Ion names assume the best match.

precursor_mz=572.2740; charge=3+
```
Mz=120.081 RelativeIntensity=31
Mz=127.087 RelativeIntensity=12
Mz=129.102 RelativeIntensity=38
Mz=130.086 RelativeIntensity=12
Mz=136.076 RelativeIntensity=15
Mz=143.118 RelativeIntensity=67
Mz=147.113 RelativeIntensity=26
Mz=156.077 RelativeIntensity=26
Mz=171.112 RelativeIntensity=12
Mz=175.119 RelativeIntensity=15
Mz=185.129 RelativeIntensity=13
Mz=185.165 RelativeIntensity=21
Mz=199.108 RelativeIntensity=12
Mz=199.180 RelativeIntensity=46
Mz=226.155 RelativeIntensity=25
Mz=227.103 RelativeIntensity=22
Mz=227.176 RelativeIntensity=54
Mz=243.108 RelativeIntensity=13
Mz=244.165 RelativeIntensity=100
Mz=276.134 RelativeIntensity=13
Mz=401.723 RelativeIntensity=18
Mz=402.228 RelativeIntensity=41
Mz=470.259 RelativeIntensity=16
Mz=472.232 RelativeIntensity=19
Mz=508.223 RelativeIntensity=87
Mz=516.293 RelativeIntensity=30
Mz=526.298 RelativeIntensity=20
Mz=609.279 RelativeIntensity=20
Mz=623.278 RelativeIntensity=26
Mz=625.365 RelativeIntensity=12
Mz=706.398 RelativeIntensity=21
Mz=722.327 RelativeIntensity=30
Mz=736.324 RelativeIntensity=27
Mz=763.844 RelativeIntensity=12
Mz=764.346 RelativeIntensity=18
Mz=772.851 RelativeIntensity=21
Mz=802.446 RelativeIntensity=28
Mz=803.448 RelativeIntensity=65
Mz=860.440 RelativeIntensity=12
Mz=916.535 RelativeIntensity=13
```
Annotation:
  129.10 y1-H2O
  130.09 y1-NH3
  136.08 imm(Y)
  143.12 a2
  147.11 y1
  171.11 b2
  226.16 y2-H2O
  244.17 y2
  470.26 y4
  763.84 y13-H2O++
  764.35 y13-H2O++ iso1
  772.85 y13++
Sequence: GINTLVTYDMVPEPK, carrying a calcium ion in place of two protons (+37.947 Da) at an undetermined site
How sure: 40%

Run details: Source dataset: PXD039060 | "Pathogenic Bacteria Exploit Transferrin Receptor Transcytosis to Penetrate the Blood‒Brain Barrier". Organism of origin: Homo sapiens. The sample: strain: HBMEC (human brain microvascular endothelial cells). The sample was digested using trypsin. Mass spectrometer Q Exactive HF, fragmentation HCD.